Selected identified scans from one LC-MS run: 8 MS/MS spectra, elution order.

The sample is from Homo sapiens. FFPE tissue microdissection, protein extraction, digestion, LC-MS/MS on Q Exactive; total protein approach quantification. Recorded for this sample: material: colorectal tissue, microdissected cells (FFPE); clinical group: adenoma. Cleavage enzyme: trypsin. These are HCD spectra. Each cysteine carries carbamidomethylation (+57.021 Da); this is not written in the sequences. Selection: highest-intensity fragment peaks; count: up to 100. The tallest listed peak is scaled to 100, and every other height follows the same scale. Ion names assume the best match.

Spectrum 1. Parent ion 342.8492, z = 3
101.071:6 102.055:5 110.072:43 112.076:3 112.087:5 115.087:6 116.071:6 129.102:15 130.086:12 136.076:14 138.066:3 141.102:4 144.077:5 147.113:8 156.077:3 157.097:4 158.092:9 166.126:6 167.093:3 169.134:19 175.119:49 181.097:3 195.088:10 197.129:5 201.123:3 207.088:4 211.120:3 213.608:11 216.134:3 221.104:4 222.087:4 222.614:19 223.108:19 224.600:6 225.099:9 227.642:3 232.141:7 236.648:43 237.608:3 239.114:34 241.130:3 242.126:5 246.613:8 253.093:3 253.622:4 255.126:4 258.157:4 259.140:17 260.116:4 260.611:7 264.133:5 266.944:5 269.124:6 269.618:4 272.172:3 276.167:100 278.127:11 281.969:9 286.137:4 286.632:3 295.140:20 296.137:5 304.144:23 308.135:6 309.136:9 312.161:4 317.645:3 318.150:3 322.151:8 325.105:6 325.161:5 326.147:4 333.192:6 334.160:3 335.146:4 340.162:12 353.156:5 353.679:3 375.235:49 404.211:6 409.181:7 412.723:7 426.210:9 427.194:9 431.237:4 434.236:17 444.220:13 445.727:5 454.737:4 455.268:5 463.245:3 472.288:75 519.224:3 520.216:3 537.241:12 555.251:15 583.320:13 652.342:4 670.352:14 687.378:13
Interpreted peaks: 175.119 = y(1) +R, 276.167 = y(2) +T, 375.235 = y(3) +V, 472.288 = y(4) +P, 236.648 = y(4)(2+), 687.378 = y(6) +SQ, 412.723 = y(7)(2+) +H, 463.245 = y(8)(2+) +T, 340.162 = b(3) +TTH, 427.194 = b(4) +S, 555.251 = b(5) +Q, 278.127 = b(5)(2+), 158.092 = y(1)-17, 258.157 = y(2)-18, 259.140 = y(2)-17, 227.642 = y(4)-18(2+), 583.320 = y(5)-17, 670.352 = y(6)-17, 404.211 = y(7)-17(2+), 454.737 = y(8)-17(2+), 322.151 = b(3)-18, 409.181 = b(4)-18, 537.241 = b(5)-18, 269.124 = b(5)-18(2+), 269.618 = b(5)-17(2+), 169.134 = PV-28 internal, 197.129 = PV internal, 201.123 = VT internal, 207.088 = HS-18 internal, 211.120 = TH-28 internal, 221.104 = TH-18 internal, 225.099 = HS internal, 239.114 = TH internal, 308.135 = THS-18 internal, 326.147 = THS internal, 335.146 = HSQ-18 internal, 353.156 = HSQ internal, 101.071 = Q immonium, 110.072 = H immonium, 112.087 = R-17 immonium
Rank 1: TTHSQPVTR 99%

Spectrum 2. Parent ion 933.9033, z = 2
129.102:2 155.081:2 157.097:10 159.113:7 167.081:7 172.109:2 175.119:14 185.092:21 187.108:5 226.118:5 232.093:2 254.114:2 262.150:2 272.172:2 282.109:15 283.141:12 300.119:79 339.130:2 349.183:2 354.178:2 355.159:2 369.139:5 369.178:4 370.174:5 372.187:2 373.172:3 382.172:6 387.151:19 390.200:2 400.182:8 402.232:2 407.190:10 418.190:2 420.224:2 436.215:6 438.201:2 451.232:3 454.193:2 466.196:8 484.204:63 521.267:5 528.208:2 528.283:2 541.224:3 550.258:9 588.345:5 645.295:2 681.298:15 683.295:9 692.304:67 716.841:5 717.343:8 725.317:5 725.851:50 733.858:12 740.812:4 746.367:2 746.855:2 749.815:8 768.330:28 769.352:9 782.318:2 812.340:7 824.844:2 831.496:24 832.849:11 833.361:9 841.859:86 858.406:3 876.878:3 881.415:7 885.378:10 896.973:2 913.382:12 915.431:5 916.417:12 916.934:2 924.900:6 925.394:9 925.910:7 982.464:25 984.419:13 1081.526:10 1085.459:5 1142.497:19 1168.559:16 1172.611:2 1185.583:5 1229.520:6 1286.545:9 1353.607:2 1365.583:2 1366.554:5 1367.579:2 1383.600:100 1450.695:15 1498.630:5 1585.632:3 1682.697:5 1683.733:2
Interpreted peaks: 175.119 = y(1) +R, 262.150 = y(2) +S, 349.183 = y(3) +S, 436.215 = y(4) +S, 550.258 = y(5) +N, 681.298 = y(6) +M, 812.340 = y(7) +M, 913.382 = y(8) +T, 984.419 = y(9) +A, 1085.459 = y(10) +T, 1142.497 = y(11) +G, 1229.520 = y(12) +S, 1286.545 = y(13) +G, 1383.600 = y(14) +P, 692.304 = y(14)(2+), 1498.630 = y(15) +D, 749.815 = y(15)(2+), 1682.697 = y(17) +PS, 841.859 = y(17)(2+), 885.378 = y(18)(2+) +S, 185.092 = b(2) +PS, 369.178 = b(4) +PS, 484.204 = b(5) +D, 725.317 = b(8) +PGS, 1365.583 = y(14)-18, 1366.554 = y(14)-17, 683.295 = y(14)-18(2+), 740.812 = y(15)-18(2+), 832.849 = y(17)-18(2+), 167.081 = b(2)-18, 466.196 = b(5)-18, 157.097 = a(2), 924.900 = precursor-18(2+), 925.394 = precursor-17(2+), 155.081 = PG internal, 282.109 = PSD-18 internal, 300.119 = PSD internal, 387.151 = SPSD internal, 400.182 = PGSGT internal, 454.193 = PSDPG internal, 541.224 = PSDPGS internal
Rank 1: PSPSDPGSGTATMMNSSSR 99%

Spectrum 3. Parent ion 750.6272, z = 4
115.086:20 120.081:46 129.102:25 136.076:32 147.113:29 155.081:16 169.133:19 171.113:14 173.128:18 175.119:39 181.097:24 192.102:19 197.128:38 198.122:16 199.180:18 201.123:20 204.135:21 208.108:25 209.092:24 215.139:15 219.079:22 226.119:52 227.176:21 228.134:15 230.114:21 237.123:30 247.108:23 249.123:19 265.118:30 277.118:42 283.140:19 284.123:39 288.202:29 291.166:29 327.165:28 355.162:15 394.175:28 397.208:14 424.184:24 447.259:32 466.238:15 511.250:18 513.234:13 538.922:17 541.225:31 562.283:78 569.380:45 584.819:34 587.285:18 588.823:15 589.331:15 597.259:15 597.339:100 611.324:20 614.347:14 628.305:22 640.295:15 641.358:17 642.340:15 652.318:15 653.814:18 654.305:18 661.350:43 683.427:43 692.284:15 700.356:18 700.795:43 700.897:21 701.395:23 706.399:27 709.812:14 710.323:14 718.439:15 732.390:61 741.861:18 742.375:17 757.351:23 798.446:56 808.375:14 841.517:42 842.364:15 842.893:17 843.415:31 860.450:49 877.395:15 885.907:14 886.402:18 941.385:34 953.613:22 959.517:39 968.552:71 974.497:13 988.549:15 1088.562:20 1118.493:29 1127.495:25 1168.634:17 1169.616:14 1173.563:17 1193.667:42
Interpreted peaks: 175.119 = y(1) +R, 288.202 = y(2) +L, 569.380 = y(5) +PAL, 683.427 = y(6) +N, 798.446 = y(7) +D, 968.552 = y(9) +GL, 1193.667 = y(11) +PQ, 597.339 = y(11)(2+), 1088.562 = y(21)(2+), 226.119 = b(2) +QP, 709.812 = b(14)(2+), 447.259 = y(8)-18(2+), 588.823 = y(11)-17(2+), 208.108 = b(2)-18, 209.092 = b(2)-17, 1118.493 = b(11)-17, 757.351 = b(15)-18(2+), 808.375 = b(16)-17(2+), 198.122 = a(2), 283.140 = PQG internal, 284.123 = PGE internal, 397.208 = PGEI internal, 511.250 = PQGLD internal
Rank 1: QPPGTQQSHSSPGEITSSPQGLDNPALLR 90%

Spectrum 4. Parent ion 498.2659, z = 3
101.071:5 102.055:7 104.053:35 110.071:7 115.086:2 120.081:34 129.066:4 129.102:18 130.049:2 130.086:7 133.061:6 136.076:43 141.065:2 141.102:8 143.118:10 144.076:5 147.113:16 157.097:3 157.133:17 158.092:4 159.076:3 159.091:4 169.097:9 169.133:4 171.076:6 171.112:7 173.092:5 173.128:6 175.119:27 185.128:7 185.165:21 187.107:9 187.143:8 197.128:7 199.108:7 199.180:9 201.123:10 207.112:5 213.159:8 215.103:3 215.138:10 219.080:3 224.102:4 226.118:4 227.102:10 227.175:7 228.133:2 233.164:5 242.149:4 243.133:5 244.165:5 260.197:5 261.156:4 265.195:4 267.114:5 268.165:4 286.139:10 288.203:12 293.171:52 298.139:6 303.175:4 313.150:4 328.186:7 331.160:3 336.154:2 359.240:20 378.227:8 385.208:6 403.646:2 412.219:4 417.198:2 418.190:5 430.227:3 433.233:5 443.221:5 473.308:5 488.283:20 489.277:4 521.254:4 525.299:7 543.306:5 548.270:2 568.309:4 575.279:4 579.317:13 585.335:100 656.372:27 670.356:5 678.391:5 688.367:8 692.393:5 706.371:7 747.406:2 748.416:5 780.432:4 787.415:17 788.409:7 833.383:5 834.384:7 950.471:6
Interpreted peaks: 175.119 = y(1) +R, 288.203 = y(2) +L, 359.240 = y(3) +A, 488.283 = y(4) +E, 585.335 = y(5) +P, 293.171 = y(5)(2+), 656.372 = y(6) +A, 787.415 = y(7) +M, 950.471 = y(8) +Y, 213.159 = b(2) +IV, 706.371 = b(7), 158.092 = y(1)-17, 568.309 = y(5)-17, 385.208 = y(7)-18(2+), 525.299 = b(6)-18, 688.367 = b(7)-18, 185.165 = a(2), 129.102 = VG-28 internal, 141.065 = GT-18 internal, 141.102 = AP-28 internal, 157.097 = VG internal, 157.133 = AL-28 internal, 159.076 = GT internal, 169.097 = AP internal, 173.092 = TA internal, 185.128 = AL internal, 199.108 = PE-28 internal, 227.102 = PE internal, 298.139 = APE internal, 331.160 = GTTA internal, 336.154 = TAY internal, 102.055 = E immonium, 104.053 = M immonium, 136.076 = Y immonium
Rank 1: IVGTTAYMAPEALR 99%

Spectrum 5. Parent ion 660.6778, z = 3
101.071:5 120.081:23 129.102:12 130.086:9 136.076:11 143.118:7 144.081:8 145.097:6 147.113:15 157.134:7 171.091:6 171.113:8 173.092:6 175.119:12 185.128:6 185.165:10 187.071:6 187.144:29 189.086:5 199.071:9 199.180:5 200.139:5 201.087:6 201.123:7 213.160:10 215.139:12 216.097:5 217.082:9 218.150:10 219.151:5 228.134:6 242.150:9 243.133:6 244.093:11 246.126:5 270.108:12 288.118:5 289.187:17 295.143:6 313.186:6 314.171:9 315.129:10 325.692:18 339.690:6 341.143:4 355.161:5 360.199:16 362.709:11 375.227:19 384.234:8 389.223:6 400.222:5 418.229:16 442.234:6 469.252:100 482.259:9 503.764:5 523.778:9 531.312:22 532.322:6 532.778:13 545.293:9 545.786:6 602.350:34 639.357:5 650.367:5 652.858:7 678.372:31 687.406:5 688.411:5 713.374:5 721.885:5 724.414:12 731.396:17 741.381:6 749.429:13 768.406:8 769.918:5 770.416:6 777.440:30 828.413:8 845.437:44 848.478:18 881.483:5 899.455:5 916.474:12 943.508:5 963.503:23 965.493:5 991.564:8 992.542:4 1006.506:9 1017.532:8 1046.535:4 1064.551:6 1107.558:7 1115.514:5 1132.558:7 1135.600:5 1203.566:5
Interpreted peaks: 147.113 = y(1) +K, 218.150 = y(2) +A, 289.187 = y(3) +A, 145.097 = y(3)(2+), 418.229 = y(4) +E, 602.350 = y(6) +AL, 731.396 = y(7) +E, 845.437 = y(8) +N, 916.474 = y(9) +A, 1017.532 = y(10) +T, 1132.558 = y(11) +D, 228.134 = b(2) +VQ, 384.234 = b(3) +R, 678.372 = b(5) +FF, 339.690 = b(5)(2+), 777.440 = b(6) +V, 389.223 = b(6)(2+), 848.478 = b(7) +A, 963.503 = b(8) +D, 482.259 = b(8)(2+), 1064.551 = b(9) +T, 532.778 = b(9)(2+), 1135.600 = b(10) +A, 129.102 = y(1)-18, 130.086 = y(1)-17, 201.123 = y(2)-17, 400.222 = y(4)-18, 713.374 = y(7)-18, 828.413 = y(8)-17, 899.455 = y(9)-17, 1115.514 = y(11)-17, 1046.535 = b(9)-18, 523.778 = b(9)-18(2+), 200.139 = a(2), 143.118 = VA-28 internal, 157.134 = AL-28 internal, 171.113 = VA internal, 173.092 = TA internal, 185.128 = AL internal, 187.071 = AD internal, 189.086 = DT-28 internal, 199.071 = DT-18 internal, 201.087 = EA internal, 215.139 = LE-28 internal, 216.097 = NE-28 internal, 217.082 = DT internal, 243.133 = LE internal, 244.093 = NE internal, 270.108 = ADT-18 internal, 288.118 = ADT internal, 295.143 = FF internal, 314.171 = EAL internal, 315.129 = ANE internal, 101.071 = Q immonium, 120.081 = F immonium
Rank 1: VQRFFVADTANEALEAAK 99%

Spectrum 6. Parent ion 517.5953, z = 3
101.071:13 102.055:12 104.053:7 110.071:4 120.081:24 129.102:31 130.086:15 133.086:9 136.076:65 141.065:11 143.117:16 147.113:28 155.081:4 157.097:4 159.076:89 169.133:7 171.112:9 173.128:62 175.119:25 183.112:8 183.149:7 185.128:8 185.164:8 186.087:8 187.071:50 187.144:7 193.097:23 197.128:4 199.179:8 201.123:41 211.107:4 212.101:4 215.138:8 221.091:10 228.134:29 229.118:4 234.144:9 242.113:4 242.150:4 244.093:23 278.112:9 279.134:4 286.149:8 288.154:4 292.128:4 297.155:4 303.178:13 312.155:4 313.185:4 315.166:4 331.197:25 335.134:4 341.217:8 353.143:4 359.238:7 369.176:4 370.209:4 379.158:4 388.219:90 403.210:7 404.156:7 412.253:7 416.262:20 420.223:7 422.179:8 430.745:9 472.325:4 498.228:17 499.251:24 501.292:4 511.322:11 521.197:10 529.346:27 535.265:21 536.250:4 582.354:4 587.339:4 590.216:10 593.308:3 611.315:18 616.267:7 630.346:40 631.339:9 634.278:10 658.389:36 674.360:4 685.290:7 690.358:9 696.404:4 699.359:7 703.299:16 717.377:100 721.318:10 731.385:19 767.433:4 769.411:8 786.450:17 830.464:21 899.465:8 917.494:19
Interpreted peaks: 147.113 = y(1) +K, 234.144 = y(2) +S, 331.197 = y(3) +P, 388.219 = y(4) +G, 630.346 = y(6) +IE, 717.377 = y(7) +S, 830.464 = y(8) +L, 917.494 = y(9) +S, 187.071 = b(2) +DA, 244.093 = b(3) +G, 521.197 = b(6) +YGG, 634.278 = b(7) +L, 721.318 = b(8) +S, 129.102 = y(1)-18, 130.086 = y(1)-17, 313.185 = y(3)-18, 157.097 = y(3)-18(2+), 370.209 = y(4)-18, 499.251 = y(5)-18, 616.267 = b(7)-18, 703.299 = b(8)-18, 159.076 = a(2), 143.117 = GL-28 internal, 155.081 = GP internal, 171.112 = GL internal, 173.128 = LS-28 internal, 183.112 = LS-18 internal, 193.097 = GY-28 internal, 201.123 = LS internal, 221.091 = GY internal, 228.134 = GGL internal, 242.113 = GPS internal, 278.112 = GYG internal, 288.154 = SLS internal, 292.128 = AGY internal, 315.166 = GGLS internal, 335.134 = GYGG internal, 102.055 = E immonium, 136.076 = Y immonium
Rank 1: DAGYGGLSLSIEGPSK 99%
Probably mixed in: ERPDLPPIQYEPVLCSR, 4+, precursor 518.02. Ions: 175.119 = y(1), 286.149 = b(2), 422.179 = y(3), 498.228 = b(4), 535.265 = y(4), 611.315 = b(5), 731.385 = y(6)

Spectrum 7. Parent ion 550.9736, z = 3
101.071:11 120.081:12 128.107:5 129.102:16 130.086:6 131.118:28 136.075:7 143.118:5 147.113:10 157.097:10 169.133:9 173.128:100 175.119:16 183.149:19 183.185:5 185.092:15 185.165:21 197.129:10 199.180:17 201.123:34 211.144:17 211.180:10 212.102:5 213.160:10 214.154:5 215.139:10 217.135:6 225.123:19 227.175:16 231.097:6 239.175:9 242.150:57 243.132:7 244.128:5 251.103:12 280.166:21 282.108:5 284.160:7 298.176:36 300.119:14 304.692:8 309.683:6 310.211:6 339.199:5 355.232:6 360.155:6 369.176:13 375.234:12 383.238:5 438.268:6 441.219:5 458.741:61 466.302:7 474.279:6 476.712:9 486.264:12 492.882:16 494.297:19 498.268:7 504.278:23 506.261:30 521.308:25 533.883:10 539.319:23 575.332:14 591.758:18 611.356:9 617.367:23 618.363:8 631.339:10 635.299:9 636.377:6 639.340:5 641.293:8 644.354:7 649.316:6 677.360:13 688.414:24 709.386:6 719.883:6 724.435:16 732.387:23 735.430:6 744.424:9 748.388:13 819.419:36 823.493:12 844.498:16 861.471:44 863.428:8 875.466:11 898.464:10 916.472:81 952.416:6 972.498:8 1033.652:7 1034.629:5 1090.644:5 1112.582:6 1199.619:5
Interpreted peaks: 175.119 = y(1) +R, 375.234 = y(3) +IS, 504.278 = y(4) +E, 617.367 = y(5) +I, 732.387 = y(6) +D, 819.419 = y(7) +S, 916.472 = y(8) +P, 458.741 = y(8)(2+), 1112.582 = y(10) +PV, 1199.619 = y(11) +S, 242.150 = b(2) +LQ, 339.199 = b(3) +P, 539.319 = b(5) +LS, 636.377 = b(6) +P, 735.430 = b(7) +V, 486.264 = y(4)-18, 244.128 = y(4)-17(2+), 898.464 = y(8)-18, 225.123 = b(2)-17, 521.308 = b(5)-18, 618.363 = b(6)-18, 214.154 = a(2), 280.166 = PLS-18 internal, 282.108 = PSD-18 internal, 284.160 = SPV internal, 298.176 = PLS internal, 300.119 = PSD internal, 494.297 = PLSPV internal, 101.071 = Q immonium
Rank 1: LQPLSPVPSDIEISR 99%

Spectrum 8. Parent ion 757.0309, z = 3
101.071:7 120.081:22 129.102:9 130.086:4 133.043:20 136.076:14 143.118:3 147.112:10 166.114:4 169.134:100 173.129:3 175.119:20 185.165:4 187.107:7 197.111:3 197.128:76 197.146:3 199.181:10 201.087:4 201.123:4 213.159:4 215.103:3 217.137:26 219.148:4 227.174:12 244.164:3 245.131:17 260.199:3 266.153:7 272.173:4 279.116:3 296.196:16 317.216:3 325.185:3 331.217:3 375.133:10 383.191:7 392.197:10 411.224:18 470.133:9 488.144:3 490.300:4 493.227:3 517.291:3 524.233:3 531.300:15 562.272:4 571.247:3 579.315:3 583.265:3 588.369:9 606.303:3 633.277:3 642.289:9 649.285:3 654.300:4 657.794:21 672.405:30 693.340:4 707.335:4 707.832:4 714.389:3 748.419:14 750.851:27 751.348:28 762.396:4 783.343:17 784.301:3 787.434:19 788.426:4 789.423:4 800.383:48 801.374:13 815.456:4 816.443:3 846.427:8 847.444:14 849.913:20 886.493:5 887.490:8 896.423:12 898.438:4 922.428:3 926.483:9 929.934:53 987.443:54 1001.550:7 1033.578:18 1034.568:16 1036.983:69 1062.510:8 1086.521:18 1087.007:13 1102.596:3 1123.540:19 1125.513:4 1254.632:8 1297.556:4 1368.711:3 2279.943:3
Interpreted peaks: 175.119 = y(1) +R, 331.217 = y(2) +R, 166.114 = y(2)(2+), 531.300 = y(4) +AE, 266.153 = y(4)(2+), 657.794 = y(10)(2+), 707.335 = y(11)(2+) +V, 750.851 = y(12)(2+) +S, 800.383 = y(13)(2+) +V, 849.913 = y(14)(2+) +V, 929.934 = y(15)(2+) +C, 987.443 = y(16)(2+) +D, 1036.983 = y(17)(2+) +V, 1086.521 = y(18)(2+) +V, 197.128 = b(2) +PV, 296.196 = b(3) +V, 411.224 = b(4) +D, 571.247 = b(5) +C, 1297.556 = y(10)-17, 649.285 = y(10)-17(2+), 169.134 = a(2), 751.348 = precursor-17(3+), 187.107 = VS internal, 201.087 = AE internal, 215.103 = VD internal, 375.133 = VDC internal, 784.301 = PCFYTD internal, 120.081 = F immonium, 133.043 = C(cam) immonium, 136.076 = Y immonium, 707.832 = y(11)(2+) isotope
Rank 1: PVVDCVVSVPCFYTDAERR 99%